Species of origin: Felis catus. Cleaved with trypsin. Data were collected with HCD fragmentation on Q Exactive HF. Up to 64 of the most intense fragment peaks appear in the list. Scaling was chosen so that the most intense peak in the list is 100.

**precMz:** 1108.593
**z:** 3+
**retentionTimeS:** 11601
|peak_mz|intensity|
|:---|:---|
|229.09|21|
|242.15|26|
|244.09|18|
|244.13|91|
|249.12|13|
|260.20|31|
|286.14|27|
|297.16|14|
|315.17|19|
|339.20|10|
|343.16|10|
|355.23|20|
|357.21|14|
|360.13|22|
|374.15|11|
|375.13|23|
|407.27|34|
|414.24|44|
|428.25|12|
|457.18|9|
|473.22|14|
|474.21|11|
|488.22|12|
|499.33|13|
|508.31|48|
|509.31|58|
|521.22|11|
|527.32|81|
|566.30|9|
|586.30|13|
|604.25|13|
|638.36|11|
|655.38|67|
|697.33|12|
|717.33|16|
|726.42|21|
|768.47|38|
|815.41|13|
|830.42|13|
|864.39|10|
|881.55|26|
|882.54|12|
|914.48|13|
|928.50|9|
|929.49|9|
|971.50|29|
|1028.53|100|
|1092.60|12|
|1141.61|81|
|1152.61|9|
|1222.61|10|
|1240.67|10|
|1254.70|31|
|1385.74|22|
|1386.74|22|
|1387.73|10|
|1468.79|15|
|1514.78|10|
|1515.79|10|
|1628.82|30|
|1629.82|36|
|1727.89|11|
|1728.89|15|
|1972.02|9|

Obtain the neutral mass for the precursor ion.
Mass (neutral) 3322.757 Da, computed as (m/z − 1.00728) × 3.

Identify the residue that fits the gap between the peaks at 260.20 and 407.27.
The observed gap, 147.07, agrees with the residue mass of phenylalanine (F), 147.07.

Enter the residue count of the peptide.
Number of residues: 30.

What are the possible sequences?
VADKIQLINNMLDKVNEMIIGGGMAFTFLK
Confidence in the match: 99%

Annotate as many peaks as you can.
y2 +LK 260.20, y3 +F 407.27, y4 +T 508.31, y6 +AF 726.42, y8 +GM 914.48, y9 +G 971.50, y10 +G 1028.53, y11 +I 1141.61, y12 +I 1254.70, y13 +M 1385.74, y14 +E 1514.78, y15 +N 1628.82, y16 +V 1727.89, y17^2 +K 928.50, b3 +VAD 286.14, b4 +K 414.24, b5 +I 527.32, b6 +Q 655.38, b7 +L 768.47, b8 +I 881.55, b11 +NNM 1240.67, b13 +LD 1468.79, b5-18 509.31, a5 499.33, NN internal 229.09, IQ internal 242.15, NE internal 244.09, DK internal 244.13, FT internal 249.12, ADK internal 315.17, VNE internal 343.16, IQL internal 355.23, DKI internal 357.21, NEM internal 375.13, ADKI internal 428.25, INNM internal 473.22, NMLD internal 474.21, NEMI internal 488.22, y13 M+1 1386.74, y14 M+1 1515.79, y15 M+1 1629.82, y16 M+1 1728.89

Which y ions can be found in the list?
y2, y3, y4, y6, y8, y9, y10, y11, y12, y13, y14, y15, y16 and y17.

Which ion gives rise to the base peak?
The signal at m/z 1028.53 corresponds to y10, namely the last 10 residues (GGGMAFTFLK), charge 1+.